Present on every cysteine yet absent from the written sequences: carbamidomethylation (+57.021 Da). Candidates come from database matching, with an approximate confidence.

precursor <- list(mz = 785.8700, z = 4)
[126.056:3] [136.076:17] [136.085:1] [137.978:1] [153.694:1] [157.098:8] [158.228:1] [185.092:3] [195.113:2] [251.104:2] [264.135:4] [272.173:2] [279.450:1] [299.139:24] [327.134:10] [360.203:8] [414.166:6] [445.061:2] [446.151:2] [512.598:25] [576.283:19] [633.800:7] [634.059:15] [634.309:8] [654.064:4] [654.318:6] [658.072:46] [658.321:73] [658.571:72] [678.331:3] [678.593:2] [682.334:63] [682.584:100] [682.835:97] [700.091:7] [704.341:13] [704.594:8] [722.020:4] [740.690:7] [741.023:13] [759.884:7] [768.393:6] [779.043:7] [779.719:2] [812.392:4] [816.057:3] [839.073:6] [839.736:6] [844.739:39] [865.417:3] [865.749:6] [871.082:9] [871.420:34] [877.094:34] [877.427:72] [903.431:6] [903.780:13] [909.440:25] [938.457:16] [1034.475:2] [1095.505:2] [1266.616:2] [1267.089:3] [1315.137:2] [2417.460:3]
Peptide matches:
  YYSPPPTN[Deamidated]GPGPNFDLRDGYPDRYQPR, 0.70
  YYSPPPTNGPGPN[Deamidated]FDLRDGYPDRYQPR, 0.10
  YYSPPPTNGPGPNFDLRDGYPDRYQPR with an M+1 precursor, 0.10
Annotation (top candidate): 136.08 (imm(Y)) | 272.17 (y2) | 299.14 (a2) | 327.13 (b2) | 360.20 (y5^2+) | 414.17 (b3) | 512.60 (y12^3+) | 576.28 (y9^2+) | 633.80 (y10^2+) | 682.58 (y24^4+) | 682.84 (y24^4+ iso1) | 704.34 (y25^4+) | 704.59 (y25^4+ iso1) | 740.69 (y19^3+) | 741.02 (y19^3+ iso1) | 759.88 (y12-NH3^2+) | 768.39 (y12^2+) | 779.04 (y20^3+) | 877.43 (y23^3+) | 1267.09 (y22^2+)

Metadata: Organism: Homo sapiens. Digestion enzyme: trypsin. The data were collected using HCD fragmentation.